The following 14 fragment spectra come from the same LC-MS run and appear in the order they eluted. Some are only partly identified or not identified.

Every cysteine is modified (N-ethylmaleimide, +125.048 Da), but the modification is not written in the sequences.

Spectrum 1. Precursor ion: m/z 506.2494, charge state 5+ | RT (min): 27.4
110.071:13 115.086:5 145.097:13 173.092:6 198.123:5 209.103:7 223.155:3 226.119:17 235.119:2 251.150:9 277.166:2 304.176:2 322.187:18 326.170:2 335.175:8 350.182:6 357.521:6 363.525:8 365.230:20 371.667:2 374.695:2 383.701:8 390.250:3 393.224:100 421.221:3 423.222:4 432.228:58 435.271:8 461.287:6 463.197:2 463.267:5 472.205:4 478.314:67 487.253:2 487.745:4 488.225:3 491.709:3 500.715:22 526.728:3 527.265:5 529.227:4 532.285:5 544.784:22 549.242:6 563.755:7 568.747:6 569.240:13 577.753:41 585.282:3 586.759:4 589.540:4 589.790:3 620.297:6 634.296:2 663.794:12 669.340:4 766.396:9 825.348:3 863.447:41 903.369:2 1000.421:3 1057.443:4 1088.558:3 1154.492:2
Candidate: TAPPASHHDSNGPGIPQPPHTAGQR (prob. 0.90)
Theoretical neutral mass: 2526.2112 Da
Intensity explained: 46%
Assignments: 432.228 y8^2; 863.447 y8; 577.753 b12-18^2; 544.784 y10^2; 226.119 PQ internal; 110.071 imm H; 145.097 a2; 663.794 b14^2; 766.396 y7; 363.525 y10^3; 335.175 y6^2; 383.701 y7^2; 549.242 b11-18^2; 173.092 b2; 620.297 b19^3; 532.285 y5; 198.123 PQ-28 internal; 586.759 b12^2; 487.745 y9-17^2; 423.222 y8-18^2; 669.340 y6; 1088.558 y10; 487.253 y9-18^2; 1154.492 b12-18; 235.119 PH internal; 326.170 y6-18^2; 374.695 y7-18^2

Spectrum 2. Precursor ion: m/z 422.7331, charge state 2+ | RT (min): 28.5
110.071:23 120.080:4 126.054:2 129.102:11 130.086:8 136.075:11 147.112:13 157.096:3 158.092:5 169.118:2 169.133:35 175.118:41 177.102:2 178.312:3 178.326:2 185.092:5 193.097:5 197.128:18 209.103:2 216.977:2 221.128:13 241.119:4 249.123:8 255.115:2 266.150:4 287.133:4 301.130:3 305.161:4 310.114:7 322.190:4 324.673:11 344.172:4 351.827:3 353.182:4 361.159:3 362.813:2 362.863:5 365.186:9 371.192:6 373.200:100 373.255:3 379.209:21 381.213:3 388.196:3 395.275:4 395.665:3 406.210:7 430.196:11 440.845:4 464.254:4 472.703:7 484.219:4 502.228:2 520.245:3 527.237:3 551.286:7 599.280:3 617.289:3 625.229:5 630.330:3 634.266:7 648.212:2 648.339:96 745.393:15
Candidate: VPPSVSMK (prob. 0.99)
Theoretical neutral mass: 843.4524 Da
Intensity explained: 56%
Assignments: 373.200 y7^2; 648.339 y6; 169.133 a2; 197.128 b2; 745.393 y7; 147.112 y1; 324.673 y6^2; 129.102 y1-18; 365.186 y3; 130.086 y1-17; 551.286 y5; 371.192 PSVS internal; 185.092 PS internal; 464.254 y4; 630.330 y6-18; 381.213 b4; 157.096 PS-28 internal

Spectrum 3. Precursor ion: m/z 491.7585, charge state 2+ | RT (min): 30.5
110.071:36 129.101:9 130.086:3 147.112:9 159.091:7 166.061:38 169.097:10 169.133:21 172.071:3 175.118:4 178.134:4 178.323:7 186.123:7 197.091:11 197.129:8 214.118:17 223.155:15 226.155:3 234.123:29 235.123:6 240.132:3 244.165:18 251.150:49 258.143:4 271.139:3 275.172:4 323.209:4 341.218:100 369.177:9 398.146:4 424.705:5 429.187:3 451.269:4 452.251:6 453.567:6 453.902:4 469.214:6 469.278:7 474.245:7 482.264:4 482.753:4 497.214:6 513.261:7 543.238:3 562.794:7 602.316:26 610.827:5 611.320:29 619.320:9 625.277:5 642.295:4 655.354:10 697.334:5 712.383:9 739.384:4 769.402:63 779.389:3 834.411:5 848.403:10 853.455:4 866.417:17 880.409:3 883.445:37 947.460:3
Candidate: VNGGWQPPK (prob. 0.99)
Theoretical neutral mass: 981.5032 Da
Intensity explained: 48%
Assignments: 341.218 y3; 769.402 y7; 883.445 y8; 244.165 y2; 214.118 b2; 866.417 y8-17; 197.091 b2-17; 655.354 y5; 147.112 y1; 712.383 y6; 129.101 y1-18; 159.091 imm W; 469.278 y4; 186.123 a2; 452.251 y4-17; 497.214 b5-17; 625.277 b6-17; 482.753 p-18^2; 451.269 y4-18; 642.295 b6; 323.209 y3-18; 271.139 b3; 226.155 y2-18; 130.086 y1-17; 172.071 NG internal; 429.187 GGWQ internal

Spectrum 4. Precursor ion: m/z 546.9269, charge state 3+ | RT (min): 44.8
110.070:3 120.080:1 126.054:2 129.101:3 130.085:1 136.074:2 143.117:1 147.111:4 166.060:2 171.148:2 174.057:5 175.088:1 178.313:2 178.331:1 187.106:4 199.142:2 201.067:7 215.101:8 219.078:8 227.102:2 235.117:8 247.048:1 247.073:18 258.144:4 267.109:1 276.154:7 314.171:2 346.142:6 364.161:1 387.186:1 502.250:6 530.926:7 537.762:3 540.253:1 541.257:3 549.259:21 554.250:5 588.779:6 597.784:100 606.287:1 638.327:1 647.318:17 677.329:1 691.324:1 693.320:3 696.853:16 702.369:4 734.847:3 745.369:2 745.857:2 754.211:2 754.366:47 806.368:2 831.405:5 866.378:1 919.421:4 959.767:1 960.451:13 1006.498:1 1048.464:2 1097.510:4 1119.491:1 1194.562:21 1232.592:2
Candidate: MDVVPHEELSPEEK (prob. 0.99)
Theoretical neutral mass: 1637.7607 Da
Intensity explained: 85%
Assignments: 597.784 y10^2; 754.366 y13^2; 1194.562 y10; 549.259 y9^2; 247.073 b2; 647.318 y11^2; 696.853 y12^2; 960.451 y8; 235.117 PH internal; 215.101 DV internal; 219.078 a2; 276.154 y2; 588.779 y10-18^2; 502.250 y4; 346.142 b3; 831.405 y7; 187.106 DV-28 internal; 1097.510 y9; 258.144 y2-18; 702.369 y6; 147.111 y1; 693.320 PHEELS internal; 129.101 y1-18; 541.257 p-17^3; 110.070 imm H; 227.102 PE internal; 199.142 VV internal; 171.148 VV-28 internal; 745.857 y13-17^2; 314.171 DVV internal; 606.287 PHEEL internal; 364.161 PHE internal; 267.109 HE internal; 130.085 y1-17; 387.186 y3-18; 540.253 y9-18^2

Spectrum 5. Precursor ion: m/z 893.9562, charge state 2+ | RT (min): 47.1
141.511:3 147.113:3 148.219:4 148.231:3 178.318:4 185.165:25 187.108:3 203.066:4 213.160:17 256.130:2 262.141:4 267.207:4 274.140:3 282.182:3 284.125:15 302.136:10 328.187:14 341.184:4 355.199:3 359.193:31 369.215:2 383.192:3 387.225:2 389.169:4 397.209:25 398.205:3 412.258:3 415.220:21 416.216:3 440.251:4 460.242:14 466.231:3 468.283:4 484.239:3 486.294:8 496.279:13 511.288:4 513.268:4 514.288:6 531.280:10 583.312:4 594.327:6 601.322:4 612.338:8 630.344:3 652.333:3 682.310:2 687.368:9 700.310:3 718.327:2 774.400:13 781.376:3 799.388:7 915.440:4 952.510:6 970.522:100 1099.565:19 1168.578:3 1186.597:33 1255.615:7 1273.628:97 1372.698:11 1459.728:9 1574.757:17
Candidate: LVDSVSSEPVSGVATPDK (prob. 0.99)
Theoretical neutral mass: 1785.8996 Da
Intensity explained: 90%
Assignments: 970.522 y10; 1273.628 y13; 1186.597 y12; 359.193 y3; 397.209 b4-18; 185.165 a2; 415.220 b4; 1099.565 y11; 1574.757 y16; 213.160 b2; 284.125 VDS-18 internal; 460.242 y4; 328.187 b3; 774.400 y8; 496.279 b5-18; 1372.698 y14; 302.136 VDS internal; 531.280 y5; 1459.728 y15; 687.368 y7; 486.294 a5; 612.338 y6-18; 1255.615 y13-18; 799.388 b8-18; 514.288 b5; 952.510 y10-18; 203.066 DS internal; 513.268 y5-18; 601.322 b6; 262.141 y2; 440.251 PVSGV internal; 583.312 b6-18; 341.184 y3-18; 389.169 DSVS internal; 511.288 PVSGVA internal; 630.344 y6; 187.108 SV internal; 1168.578 y12-18; 274.140 SVS internal; 147.113 y1; 256.130 SVS-18 internal; 369.215 VATP internal; 387.225 a4

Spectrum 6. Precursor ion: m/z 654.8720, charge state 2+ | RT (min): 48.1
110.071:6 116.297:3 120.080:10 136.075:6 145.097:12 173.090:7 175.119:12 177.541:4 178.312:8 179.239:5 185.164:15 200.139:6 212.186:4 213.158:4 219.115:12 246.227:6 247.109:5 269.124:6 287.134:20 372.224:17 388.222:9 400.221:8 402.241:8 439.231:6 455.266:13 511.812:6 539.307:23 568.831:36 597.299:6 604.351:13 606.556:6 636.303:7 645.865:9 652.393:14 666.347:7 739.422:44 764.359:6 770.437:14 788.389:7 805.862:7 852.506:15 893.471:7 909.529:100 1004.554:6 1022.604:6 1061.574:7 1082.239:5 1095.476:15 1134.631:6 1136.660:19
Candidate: TAGGIGLSIHNIR (prob. 0.99)
Theoretical neutral mass: 1307.7310 Da
Intensity explained: 70%
Assignments: 909.529 y8; 739.422 y6; 568.831 y11^2; 539.307 y4; 287.134 b4; 1136.660 y11; 372.224 a5; 852.506 y7; 770.437 b9; 652.393 y5; 455.266 y8^2; 604.351 y12^2; 145.097 a2; 175.119 y1; 645.865 p-18^2; 400.221 b5; 402.241 y3; 173.090 b2; 269.124 b4-18; 439.231 b6-18; 511.812 y9^2; 1022.604 y9; 1134.631 b12; 110.071 imm H

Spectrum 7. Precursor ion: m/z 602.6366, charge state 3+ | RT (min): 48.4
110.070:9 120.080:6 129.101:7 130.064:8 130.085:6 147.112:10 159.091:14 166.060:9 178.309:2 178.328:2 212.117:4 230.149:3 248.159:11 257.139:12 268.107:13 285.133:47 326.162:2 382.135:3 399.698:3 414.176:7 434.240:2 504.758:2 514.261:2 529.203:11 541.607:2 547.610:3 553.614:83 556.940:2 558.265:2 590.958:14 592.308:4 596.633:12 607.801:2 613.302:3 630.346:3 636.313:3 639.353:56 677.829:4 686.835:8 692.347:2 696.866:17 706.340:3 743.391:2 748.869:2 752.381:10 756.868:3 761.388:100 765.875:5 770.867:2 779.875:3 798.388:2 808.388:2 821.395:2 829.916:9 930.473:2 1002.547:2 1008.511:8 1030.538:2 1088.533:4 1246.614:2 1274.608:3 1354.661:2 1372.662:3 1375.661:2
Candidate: FHEDLRPGYVGTWTK (prob. 0.99)
Theoretical neutral mass: 1804.8897 Da
Intensity explained: 83%
Assignments: 761.388 y13^2; 553.614 y14^3; 639.353 y11^2; 285.133 b2; 696.866 y12^2; 159.091 imm W; 257.139 a2; 596.633 p-18^3; 529.203 b4; 248.159 y2; 752.381 y13-18^2; 147.112 y1; 829.916 y14^2; 110.070 imm H; 686.835 b12^2; 1008.511 y9; 129.101 y1-18; 414.176 b3; 130.085 y1-17; 120.080 imm F; 677.829 b12-18^2; 592.308 y5; 399.698 b6^2; 636.313 b11^2; 382.135 HED internal; 630.346 y11-18^2; 1372.662 b12; 230.149 y2-18; 779.875 b13^2; 434.240 y3; 514.261 EDLR internal; 770.867 b13-18^2; 821.395 b14-18^2; 607.801 b10^2; 558.265 b9^2; 798.388 b6; 1354.661 b12-18; 504.758 y9^2

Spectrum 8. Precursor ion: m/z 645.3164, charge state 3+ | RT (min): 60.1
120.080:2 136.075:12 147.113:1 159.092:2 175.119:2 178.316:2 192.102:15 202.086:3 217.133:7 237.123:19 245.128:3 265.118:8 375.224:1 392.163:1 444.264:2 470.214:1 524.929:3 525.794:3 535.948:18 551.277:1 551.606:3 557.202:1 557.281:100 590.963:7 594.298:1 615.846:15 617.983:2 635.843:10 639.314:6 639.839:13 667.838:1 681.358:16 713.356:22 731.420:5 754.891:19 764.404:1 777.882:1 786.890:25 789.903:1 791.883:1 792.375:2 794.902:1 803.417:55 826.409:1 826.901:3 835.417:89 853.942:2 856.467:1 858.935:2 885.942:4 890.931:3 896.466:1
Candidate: YTPFM[Oxidation]NNYRPQLFAR (prob. 0.99)
Theoretical neutral mass: 1932.9305 Da
Intensity explained: 82%
Assignments: 557.281 y13^3; 835.417 y13^2; 803.417 y13-64^2; 786.890 y12^2; 713.356 y11^2; 754.891 y12-64^2; 237.123 a2; 681.358 y11-64^2; 639.839 y10^2; 136.075 imm Y; 265.118 b2; 590.963 y14^3; 217.133 PF-28 internal; 639.314 p-18^3; 731.420 y6; 885.942 y14^2; 826.901 y13-17^2; 245.128 PF internal; 524.929 y12^3; 525.794 y8^2; 175.119 y1; 853.942 y14-64^2; 120.080 imm F; 444.264 y7^2; 392.163 PFM[Oxidation] internal

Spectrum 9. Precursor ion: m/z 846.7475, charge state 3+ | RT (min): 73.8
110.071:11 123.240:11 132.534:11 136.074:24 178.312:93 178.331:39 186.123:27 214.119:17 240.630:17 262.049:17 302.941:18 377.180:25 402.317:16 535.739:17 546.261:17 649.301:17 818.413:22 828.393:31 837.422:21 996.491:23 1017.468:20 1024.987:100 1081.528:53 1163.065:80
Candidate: NVYIGNLDESVTEETLRDDLSR (prob. 0.60); else something else (prob. 0.40)
Assignments: 1024.987 b18^2; 1163.065 y20^2; 1081.528 y19^2; 186.123 a2; 377.180 b3; 136.074 imm Y; 996.491 y17^2; 214.119 b2

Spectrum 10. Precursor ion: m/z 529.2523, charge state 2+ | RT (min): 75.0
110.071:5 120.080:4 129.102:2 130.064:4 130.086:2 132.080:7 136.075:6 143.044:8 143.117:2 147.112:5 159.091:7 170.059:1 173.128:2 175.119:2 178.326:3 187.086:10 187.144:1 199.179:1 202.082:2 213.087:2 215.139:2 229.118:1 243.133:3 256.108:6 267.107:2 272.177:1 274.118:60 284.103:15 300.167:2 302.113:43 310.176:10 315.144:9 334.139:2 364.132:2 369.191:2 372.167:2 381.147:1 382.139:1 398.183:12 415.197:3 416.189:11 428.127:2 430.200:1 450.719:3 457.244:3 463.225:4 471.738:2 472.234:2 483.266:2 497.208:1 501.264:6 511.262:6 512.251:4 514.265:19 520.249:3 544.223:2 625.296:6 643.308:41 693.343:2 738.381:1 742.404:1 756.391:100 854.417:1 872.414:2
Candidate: DWLEGFYK (prob. 0.99)
Theoretical neutral mass: 1056.4916 Da
Intensity explained: 71%
Assignments: 756.391 y6; 274.118 a2; 302.113 b2; 643.308 y5; 514.265 y4; 284.103 b2-18; 310.176 y2; 159.091 imm W; 625.296 y5-18; 136.075 imm Y; 147.112 y1; 463.225 y7-17^2; 120.080 imm F; 415.197 b3; 457.244 y3; 520.249 p-18^2; 243.133 LE internal; 334.139 EGF internal; 129.102 y1-18; 215.139 LE-28 internal; 471.738 y7^2; 130.086 y1-17; 738.381 y6-18

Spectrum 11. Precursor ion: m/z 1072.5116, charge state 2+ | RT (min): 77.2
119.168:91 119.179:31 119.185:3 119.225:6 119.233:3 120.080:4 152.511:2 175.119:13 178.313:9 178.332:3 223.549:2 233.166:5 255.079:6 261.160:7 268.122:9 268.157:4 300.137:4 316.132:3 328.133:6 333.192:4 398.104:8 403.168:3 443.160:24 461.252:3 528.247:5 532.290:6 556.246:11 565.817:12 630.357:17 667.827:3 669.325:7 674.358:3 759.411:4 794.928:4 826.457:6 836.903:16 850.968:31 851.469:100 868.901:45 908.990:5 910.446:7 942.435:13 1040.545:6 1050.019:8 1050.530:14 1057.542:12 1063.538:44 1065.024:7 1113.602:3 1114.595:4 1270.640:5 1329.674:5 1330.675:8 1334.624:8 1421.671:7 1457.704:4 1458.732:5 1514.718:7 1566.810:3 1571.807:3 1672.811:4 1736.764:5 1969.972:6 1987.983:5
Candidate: FLFPAM[Oxidation]SPTM[Oxidation]TEGGIAQWK (prob. 0.90)
Theoretical neutral mass: 2143.0118 Da
Intensity explained: 19%
Assignments: 868.901 y16^2; 836.903 y16-64^2; 942.435 y17^2; 1334.624 y12; 261.160 b2; 1421.671 y13; 532.290 y4; 1270.640 y12-64; 233.166 a2; 1736.764 y16; 759.411 y7; 333.192 y2; 120.080 imm F; 667.827 y12^2; 461.252 y3

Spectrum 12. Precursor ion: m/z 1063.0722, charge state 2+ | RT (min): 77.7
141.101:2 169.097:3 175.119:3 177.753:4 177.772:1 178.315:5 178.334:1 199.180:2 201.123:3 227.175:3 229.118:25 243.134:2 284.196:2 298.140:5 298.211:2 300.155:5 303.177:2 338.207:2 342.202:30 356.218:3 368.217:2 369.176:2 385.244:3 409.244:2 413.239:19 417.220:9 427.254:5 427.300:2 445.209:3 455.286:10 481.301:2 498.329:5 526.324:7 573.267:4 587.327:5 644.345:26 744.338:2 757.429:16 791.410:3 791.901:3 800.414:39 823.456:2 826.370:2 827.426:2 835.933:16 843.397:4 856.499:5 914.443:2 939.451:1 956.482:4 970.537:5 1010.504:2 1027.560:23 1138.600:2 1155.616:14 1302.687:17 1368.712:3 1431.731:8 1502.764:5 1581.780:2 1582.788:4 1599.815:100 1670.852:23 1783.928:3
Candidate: VEIIAPAEFQGNVIGGINQR (prob. 0.99)
Theoretical neutral mass: 2124.1328 Da
Intensity explained: 83%
Assignments: 1599.815 y15; 800.414 y15^2; 342.202 b3; 644.345 y6; 229.118 b2; 1027.560 y10; 1670.852 y16; 1302.687 y12; 757.429 y7; 835.933 y16^2; 455.286 b4; 417.220 y3; 1431.731 y13; 526.324 b5; 427.254 EIIA internal; 587.327 y5; 1502.764 y14; 298.140 PAE internal; 856.499 y8; 498.329 a5; 573.267 PAEFQ internal; 1582.788 y15-17; 791.901 y15-17^2; 201.123 a2; 356.218 EII internal; 169.097 AP internal; 175.119 y1; 1783.928 y17; 227.175 II internal; 445.209 PAEF internal; 1368.712 b13; 791.410 y15-18^2; 243.134 EI internal; 338.207 EII-18 internal; 199.180 II-28 internal; 298.211 IIA internal; 827.426 y16-17^2; 303.177 y2; 141.101 AP-28 internal; 823.456 b8; 369.176 APAE internal

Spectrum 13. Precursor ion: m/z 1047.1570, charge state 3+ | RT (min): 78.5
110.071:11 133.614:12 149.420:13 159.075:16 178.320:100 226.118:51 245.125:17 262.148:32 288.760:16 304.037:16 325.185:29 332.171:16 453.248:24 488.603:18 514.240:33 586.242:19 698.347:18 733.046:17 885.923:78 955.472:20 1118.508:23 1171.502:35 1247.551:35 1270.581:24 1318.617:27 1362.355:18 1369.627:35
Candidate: FPVYEYNEEVVPQVQAEYEQAIHDSR (prob. 0.90)
Theoretical neutral mass: 3138.4571 Da
Intensity explained: 65%
Assignments: 885.923 y15^2; 226.118 PQ internal; 1247.551 y10; 1369.627 b11; 1171.502 b9; 514.240 y4; 262.148 y2; 325.185 VPQ internal; 1318.617 y11; 1270.581 b10; 453.248 PQVQ internal; 1118.508 y9; 955.472 y8; 698.347 y6; 245.125 b2; 110.071 imm H

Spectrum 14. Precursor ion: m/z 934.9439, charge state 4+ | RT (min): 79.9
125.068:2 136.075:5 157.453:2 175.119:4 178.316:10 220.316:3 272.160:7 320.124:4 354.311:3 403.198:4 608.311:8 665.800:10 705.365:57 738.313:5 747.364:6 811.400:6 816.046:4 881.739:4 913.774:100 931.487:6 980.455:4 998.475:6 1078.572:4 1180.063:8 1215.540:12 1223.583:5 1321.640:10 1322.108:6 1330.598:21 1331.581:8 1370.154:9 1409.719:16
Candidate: LASMLFDGYPPVSPDSTHAEPDPPHFAIGGSEELR (prob. 0.90)
Theoretical neutral mass: 3735.7515 Da
Intensity explained: 76%
Assignments: 913.774 y26^3; 705.365 y13^2; 1409.719 y13; 1321.640 y25^2; 1370.154 y26^2; 608.311 y11^2; 1180.063 y22^2; 272.160 b3; 811.400 y15^2; 931.487 y9; 747.364 y7; 998.475 b9; 136.075 imm Y; 1223.583 y23^2; 1078.572 y10; 403.198 b4; 980.455 b9-18; 320.124 FDG internal; 816.046 y23^3; 175.119 y1

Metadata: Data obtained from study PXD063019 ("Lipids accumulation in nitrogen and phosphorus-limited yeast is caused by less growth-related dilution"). Organisms in this study: Yarrowia lipolytica and Rhodotorula toruloides. Conditions of this sample: strain: IFO0880; material: cells; method: label-free data-dependent acquisition, Orbitrap Fusion Lumos. Peptides were produced with trypsin as the protease. Precursors were fragmented using HCD.